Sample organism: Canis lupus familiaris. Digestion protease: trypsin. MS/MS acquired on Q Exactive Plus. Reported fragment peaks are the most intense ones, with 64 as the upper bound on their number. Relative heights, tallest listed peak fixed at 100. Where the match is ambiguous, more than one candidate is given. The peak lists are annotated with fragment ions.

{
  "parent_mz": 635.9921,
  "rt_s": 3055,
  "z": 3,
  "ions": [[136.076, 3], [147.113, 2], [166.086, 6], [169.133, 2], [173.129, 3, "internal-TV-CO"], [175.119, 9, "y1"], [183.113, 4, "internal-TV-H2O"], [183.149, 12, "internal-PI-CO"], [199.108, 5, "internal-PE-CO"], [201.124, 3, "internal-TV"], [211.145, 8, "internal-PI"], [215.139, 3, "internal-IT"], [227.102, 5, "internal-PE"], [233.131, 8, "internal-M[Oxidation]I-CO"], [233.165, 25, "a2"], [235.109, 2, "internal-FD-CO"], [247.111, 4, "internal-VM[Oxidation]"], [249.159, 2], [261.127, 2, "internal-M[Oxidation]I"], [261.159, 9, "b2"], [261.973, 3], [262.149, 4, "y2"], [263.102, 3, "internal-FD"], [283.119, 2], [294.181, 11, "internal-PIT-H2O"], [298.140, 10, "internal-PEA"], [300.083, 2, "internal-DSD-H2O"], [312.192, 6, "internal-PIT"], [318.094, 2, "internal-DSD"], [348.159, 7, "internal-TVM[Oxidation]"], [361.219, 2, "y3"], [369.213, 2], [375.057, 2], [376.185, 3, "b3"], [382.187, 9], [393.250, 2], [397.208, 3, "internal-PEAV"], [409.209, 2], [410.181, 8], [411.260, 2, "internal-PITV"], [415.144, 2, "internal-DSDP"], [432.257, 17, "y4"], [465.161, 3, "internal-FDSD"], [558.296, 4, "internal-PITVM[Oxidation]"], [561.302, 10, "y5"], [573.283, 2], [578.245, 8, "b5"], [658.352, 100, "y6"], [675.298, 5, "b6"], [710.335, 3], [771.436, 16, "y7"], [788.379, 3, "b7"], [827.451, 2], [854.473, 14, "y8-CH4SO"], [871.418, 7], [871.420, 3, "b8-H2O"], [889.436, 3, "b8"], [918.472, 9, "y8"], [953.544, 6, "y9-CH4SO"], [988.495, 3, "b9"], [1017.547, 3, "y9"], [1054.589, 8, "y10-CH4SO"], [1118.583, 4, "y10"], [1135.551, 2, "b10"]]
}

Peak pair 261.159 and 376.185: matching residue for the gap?
They sit 115.026 apart, and that matches aspartate (D) (residue mass 115.027).

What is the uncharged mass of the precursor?
1904.954 Da. Working: subtract the proton mass 1.00728 from the m/z, then multiply by 3.

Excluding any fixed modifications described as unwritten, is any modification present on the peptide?
Yes; oxidation on M10.

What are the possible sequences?
LFDSDPITVM[Oxidation]IPEAVSR
Posterior probability: 99%
Other candidates: none

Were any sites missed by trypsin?
No, none.

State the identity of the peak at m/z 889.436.
The ion at m/z 889.436 is b8, corresponding to the first 8 residues (LFDSDPIT), charge 1+.